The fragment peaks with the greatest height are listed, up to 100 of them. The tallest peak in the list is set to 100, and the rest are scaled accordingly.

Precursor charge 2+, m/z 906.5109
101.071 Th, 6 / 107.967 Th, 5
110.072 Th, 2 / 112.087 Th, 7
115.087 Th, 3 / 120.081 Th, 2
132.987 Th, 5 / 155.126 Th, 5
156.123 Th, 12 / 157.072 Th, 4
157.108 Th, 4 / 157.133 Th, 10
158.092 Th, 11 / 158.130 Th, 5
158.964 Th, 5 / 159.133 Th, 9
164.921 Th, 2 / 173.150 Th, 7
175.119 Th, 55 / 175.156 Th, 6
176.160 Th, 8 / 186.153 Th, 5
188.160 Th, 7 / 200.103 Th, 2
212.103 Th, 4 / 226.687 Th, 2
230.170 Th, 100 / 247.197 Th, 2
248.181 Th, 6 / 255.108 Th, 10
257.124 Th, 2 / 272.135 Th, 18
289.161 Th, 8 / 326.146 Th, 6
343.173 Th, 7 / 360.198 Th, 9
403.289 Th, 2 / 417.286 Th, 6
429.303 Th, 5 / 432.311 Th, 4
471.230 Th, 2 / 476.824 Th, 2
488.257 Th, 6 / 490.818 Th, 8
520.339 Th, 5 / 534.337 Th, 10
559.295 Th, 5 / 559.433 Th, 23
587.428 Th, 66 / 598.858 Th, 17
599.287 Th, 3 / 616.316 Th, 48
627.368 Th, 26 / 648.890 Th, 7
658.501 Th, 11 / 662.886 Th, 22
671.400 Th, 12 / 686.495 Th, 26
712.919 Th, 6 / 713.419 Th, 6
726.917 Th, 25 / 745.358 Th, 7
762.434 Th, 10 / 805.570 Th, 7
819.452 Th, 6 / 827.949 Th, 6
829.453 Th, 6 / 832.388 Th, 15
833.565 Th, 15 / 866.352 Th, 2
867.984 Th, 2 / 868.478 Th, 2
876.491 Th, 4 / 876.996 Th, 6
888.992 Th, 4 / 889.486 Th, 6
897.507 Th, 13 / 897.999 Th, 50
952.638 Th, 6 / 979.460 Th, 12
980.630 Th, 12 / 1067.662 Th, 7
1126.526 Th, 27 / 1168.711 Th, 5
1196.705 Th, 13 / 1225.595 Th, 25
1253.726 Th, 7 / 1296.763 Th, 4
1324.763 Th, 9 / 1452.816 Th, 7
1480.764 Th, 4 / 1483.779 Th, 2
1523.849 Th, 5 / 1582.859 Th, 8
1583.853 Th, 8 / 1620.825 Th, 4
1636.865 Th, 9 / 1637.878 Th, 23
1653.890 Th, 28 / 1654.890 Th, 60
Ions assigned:
imm Q 101.07
imm R-NH3 112.09
imm F 120.08
y1-H2O 157.11
y1-NH3 158.09
y1 175.12
internal AQ 200.10
cleaved tag 230.17
internal GAQ 257.12
y2-NH3 272.14
y2 289.16
y3-NH3 343.17
y3 360.20
y4-NH3 471.23
y4 488.26
y5 559.30
a1 559.43
b1 587.43
b6 2+ 598.86
y6-NH3 599.29
y6 616.32
b7 2+ 627.37
a2 658.50
b8 2+ 662.89
b2 686.50
b9 2+ 726.92
y7 745.36
b10 2+ 762.43
a3 805.57
b11 2+ 819.45
y8 832.39
b3 833.57
parent-H2O 2+ 897.51
parent-NH3 2+ 898.00
a4 952.64
y9 979.46
b4 980.63
b5 1067.66
y10 1126.53
a6 1168.71
b6 1196.71
y11 1225.60
b7 1253.73
a8 1296.76
b8 1324.76
b9 1452.82
b10 1523.85
Best hit: [TMT6plex]-K[TMT6plex]VFFSEGAQANR, 99%
Error: -1.3 ppm
Share of listed intensity explained: 67%
Protein match: Methylcrotonoyl-CoA carboxylase subunit alpha, mitochondrial (Mccc1, Q99MR8)
Residues: 692-703
Organism: Mus musculus
Neutral mass: 1811.007 Da

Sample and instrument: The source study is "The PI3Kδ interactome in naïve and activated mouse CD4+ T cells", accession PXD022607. The origin of the sample is Mus musculus. Recorded for this sample: material: CD4+ T cell blasts; extract: streptavidin affinity purification; mixed: p110δ-AviTag vs control pull-down, unstimulated vs TCR-stimulated. Protein digestion was performed with trypsin. Spectra were recorded on Q Exactive Plus using HCD fragmentation.